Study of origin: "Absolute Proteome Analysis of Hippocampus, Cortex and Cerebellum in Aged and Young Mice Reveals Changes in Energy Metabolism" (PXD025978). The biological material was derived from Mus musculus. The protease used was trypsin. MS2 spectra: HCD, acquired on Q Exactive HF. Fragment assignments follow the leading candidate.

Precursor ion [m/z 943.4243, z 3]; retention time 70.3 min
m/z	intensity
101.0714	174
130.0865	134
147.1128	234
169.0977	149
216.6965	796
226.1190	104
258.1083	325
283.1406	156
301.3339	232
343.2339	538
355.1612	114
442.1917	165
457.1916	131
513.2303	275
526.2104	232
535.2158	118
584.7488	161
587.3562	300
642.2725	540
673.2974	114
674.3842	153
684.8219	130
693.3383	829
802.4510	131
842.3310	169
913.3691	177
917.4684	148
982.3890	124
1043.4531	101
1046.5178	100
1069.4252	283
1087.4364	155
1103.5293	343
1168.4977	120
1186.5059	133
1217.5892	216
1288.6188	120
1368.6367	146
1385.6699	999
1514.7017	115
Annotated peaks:
147.1128 y1 +K
343.2339 y3 +PV
587.3562 y5 +PF
674.3842 y6 +S
802.4510 y7 +Q
917.4684 y8 +D
1046.5178 y9 +E
1103.5293 y10 +G
1217.5892 y11 +N
1288.6188 y12 +A
1385.6699 y13 +P
693.3383 y13++
1514.7017 y14 +E
442.1917 b4
513.2303 b5 +A
642.2725 b6 +E
842.3310 b8 +PC
913.3691 b9 +A
1087.4364 b11 +SS
1186.5059 b12 +V
130.0865 y1-NH3
1368.6367 y13-NH3
684.8219 y13-NH3++
982.3890 b10-H2O
1069.4252 b11-H2O
1168.4977 b12-H2O
169.0977 internal-PA
226.1190 internal-PQ
258.1083 internal-QE
283.1406 internal-PAN
355.1612 internal-PQE
101.0714 imm(Q)
Best hit: SPQEAEPCASSVQEPANGEDQSPFPVK (prob. 0.98)
Share of listed intensity explained: 81%; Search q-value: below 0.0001; Precursor neutral mass: 2827.251 Da